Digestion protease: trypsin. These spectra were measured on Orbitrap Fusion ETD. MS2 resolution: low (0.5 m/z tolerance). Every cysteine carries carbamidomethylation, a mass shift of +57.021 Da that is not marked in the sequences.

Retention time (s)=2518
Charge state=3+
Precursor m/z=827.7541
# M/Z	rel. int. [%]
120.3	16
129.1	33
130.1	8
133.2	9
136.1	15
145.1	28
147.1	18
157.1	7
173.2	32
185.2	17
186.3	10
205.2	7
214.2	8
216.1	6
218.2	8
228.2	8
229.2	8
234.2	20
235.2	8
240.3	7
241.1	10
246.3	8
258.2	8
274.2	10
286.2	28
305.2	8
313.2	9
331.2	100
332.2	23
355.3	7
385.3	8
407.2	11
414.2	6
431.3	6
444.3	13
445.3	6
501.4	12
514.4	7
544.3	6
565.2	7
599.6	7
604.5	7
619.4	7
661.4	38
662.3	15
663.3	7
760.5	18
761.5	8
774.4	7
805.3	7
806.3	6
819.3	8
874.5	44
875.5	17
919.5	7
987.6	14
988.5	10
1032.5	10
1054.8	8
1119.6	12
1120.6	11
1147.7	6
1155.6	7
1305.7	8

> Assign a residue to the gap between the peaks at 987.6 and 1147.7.
Gap: 160.1 | Match: cysteine (C) with carbamidomethylation | Residue mass: 160.0

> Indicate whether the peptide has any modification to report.
None to report.

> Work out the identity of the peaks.
331.2 is y3; 874.5 is y8; 661.4 is y6; 129.1 is y1-H2O; 173.2 is b2; 286.2 is b3; 145.1 is a2; 234.2 is y2; 147.1 is y1; 760.5 is y7; 875.5 is y8 iso1; 136.1 is Imm-Y; 662.3 is y6 iso1; 987.6 is y9; 444.3 is y4; 1119.6 is b10; 988.5 is y9 iso1; 1305.7 is y12; 385.3 is b4; 761.5 is y7 iso1; 604.5 is y5; 514.4 is b5; 919.5 is b8; 216.1 is y2-H2O; 1147.7 is y10

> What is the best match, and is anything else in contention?
TAIVEKYNSLGGTCLNVGCIPSK
How sure: 99%

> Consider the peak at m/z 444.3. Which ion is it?
Peak m/z 444.3 -> y4: the last 4 residues (IPSK), charge 1+.